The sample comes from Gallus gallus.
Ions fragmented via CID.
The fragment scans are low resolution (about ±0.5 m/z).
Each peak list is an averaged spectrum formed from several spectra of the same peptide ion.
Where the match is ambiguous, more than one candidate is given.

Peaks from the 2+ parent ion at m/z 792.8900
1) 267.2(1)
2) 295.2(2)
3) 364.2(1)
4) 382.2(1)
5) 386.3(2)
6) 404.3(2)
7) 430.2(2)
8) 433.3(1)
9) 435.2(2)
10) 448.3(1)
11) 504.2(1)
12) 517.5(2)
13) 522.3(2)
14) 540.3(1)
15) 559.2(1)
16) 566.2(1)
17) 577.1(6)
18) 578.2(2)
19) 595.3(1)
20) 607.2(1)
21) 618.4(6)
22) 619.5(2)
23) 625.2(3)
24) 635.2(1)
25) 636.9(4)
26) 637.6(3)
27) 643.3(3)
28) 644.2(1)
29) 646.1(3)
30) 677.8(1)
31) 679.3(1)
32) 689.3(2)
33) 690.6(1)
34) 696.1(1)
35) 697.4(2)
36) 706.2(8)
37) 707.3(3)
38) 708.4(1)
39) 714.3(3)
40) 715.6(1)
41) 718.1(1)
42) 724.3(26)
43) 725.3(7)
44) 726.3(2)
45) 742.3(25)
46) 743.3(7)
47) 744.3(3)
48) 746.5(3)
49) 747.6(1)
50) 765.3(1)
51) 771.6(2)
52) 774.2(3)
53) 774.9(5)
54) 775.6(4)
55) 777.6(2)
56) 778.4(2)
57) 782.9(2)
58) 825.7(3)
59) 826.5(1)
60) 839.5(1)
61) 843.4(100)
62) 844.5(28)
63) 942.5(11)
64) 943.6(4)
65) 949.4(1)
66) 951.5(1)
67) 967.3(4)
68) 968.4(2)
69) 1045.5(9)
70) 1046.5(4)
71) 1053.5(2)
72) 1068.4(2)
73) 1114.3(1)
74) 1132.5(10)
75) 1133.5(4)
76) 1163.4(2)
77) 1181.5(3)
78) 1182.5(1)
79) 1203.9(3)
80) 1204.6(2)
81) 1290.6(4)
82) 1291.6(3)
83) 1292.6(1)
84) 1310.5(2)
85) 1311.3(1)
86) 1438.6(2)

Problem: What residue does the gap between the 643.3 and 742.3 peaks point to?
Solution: Observed 99.0, residue mass 99.1, matched to valine (V).

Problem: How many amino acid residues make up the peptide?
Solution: Residue count: 15.

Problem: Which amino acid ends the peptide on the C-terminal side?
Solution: Lysine, symbol K.

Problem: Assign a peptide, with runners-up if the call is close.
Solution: FFSASCVPGATIEQK
Match confidence: 0.99

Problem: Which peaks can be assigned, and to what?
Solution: 386.3 = y3-H2O | 435.2 = b4-H2O | 618.4 = y5 | 619.5 = y5 iso1 | 625.2 = b6-H2O | 643.3 = b6 | 644.2 = b6 iso1 | 714.3 = a7 | 724.3 = b7-H2O | 742.3 = b7 | 743.3 = b7 iso1 | 746.5 = y7 | 747.6 = y7 iso1 | 843.4 = y8 | 844.5 = y8 iso1 | 942.5 = y9 | 943.6 = y9 iso1 | 967.3 = b10 | 968.4 = b10 iso1 | 1045.5 = y10 | 1046.5 = y10 iso1 | 1132.5 = y11 | 1133.5 = y11 iso1 | 1181.5 = b12 | 1182.5 = b12 iso1 | 1290.6 = y13 | 1291.6 = y13 iso1

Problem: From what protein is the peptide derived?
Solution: Ovotransferrin (P02789), residues 174 to 188.

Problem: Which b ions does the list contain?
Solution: b6, b7, b10 and b12.

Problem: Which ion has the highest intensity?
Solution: Assignment for m/z 843.4: y8, i.e. the last 8 residues (PGATIEQK), charge 1+.

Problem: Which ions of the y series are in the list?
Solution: y5, y7, y8, y9, y10, y11 and y13.